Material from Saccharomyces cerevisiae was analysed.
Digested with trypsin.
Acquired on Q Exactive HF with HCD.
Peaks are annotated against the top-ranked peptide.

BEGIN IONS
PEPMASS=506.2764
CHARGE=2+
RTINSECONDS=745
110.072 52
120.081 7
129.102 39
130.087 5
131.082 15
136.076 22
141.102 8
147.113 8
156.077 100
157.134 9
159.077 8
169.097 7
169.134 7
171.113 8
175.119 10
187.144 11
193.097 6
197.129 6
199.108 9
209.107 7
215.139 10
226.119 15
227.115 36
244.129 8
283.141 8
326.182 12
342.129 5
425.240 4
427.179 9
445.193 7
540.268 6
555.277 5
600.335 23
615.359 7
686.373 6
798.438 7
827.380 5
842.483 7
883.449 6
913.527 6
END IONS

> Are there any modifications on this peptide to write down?
No, there is none to report.

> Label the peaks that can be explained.
110.072 -> Imm-H | 156.077 -> y1 | 171.113 -> internal VA | 187.144 -> internal LT-CO | 197.129 -> internal LT-H2O | 215.139 -> internal LT | 226.119 -> b2-H2O | 227.115 -> y2 | 244.129 -> b2 | 326.182 -> y3 | 342.129 -> b3-NH3 | 445.193 -> internal DDLT | 555.277 -> b5-H2O | 686.373 -> b6 | 883.449 -> y8

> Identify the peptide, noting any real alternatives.
KDDLTIVAH (99%)

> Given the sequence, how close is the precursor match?
Since the calculated m/z is 506.2771, the error works out to -1.4 ppm.

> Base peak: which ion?
What appears at m/z 156.077 is y1, namely the last residue (H), charge 1+.